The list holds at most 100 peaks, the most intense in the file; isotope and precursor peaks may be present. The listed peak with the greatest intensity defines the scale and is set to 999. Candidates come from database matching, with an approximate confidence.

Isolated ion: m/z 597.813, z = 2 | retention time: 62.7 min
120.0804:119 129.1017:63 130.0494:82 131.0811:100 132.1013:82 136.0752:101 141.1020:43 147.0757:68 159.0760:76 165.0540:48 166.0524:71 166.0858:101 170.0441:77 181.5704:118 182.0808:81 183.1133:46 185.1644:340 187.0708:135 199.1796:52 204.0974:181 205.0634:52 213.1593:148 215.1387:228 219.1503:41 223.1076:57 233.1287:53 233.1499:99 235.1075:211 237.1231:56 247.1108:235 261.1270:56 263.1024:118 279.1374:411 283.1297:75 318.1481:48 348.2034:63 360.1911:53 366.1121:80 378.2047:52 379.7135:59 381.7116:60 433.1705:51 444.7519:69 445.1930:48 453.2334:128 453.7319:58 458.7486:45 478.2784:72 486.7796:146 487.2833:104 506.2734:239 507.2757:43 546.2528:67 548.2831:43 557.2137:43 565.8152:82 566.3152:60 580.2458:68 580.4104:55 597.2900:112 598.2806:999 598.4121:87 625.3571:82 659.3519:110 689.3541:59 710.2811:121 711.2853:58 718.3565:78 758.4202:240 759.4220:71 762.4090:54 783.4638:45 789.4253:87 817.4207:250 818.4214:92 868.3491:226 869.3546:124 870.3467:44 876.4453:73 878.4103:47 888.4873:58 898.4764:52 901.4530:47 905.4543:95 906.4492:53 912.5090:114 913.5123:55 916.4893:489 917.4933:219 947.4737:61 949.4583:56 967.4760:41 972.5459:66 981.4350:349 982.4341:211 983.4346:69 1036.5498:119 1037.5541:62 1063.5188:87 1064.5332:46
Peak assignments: 132.1013: y1 +L | 279.1374: y2 +M[+15.9949] | 378.2047: y3 +V | 689.3541: y6 +PDV | 1036.5498: y9 +PIH | 159.0760: b2 +AS | 506.2734: b5 +PIH | 718.3565: b7 +PD | 817.4207: b8 +V | 916.4893: b9 +V | 458.7486: b9++ | 1063.5188: b10 +M[+15.9949] | 215.1387: y2-CH4SO | 261.1270: y2-H2O | 625.3571: y6-CH4SO | 972.5459: y9-CH4SO | 898.4764: b9-H2O | 131.0811: a2 | 478.2784: a5 | 789.4253: a8 | 565.8152: precursor-CH4SO++ | 348.2034: int. PIH | 659.3519: int. PIHPDV | 507.2757: b5 isotope | 566.3152: precursor-CH4SO++ isotope | 818.4214: b8 isotope | 917.4933: b9 isotope | 1037.5541: y9 isotope
Match: ASPIHPDVVM[+15.9949]L, probability 0.99
Elemental formula: C53H87N13O16S; Bonds covered: 6 of 10; Protein: Excitatory amino acid transporter 2 (SLC1A2, P43004); Residues the ladder does not order: A1-S2, P3-H5, P6-D7

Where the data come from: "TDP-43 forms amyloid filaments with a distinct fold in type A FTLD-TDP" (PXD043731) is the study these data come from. Sample organism: Homo sapiens. The protein sample was treated with chymotrypsin for digestion. MS2 spectra: HCD, acquired on Orbitrap Eclipse.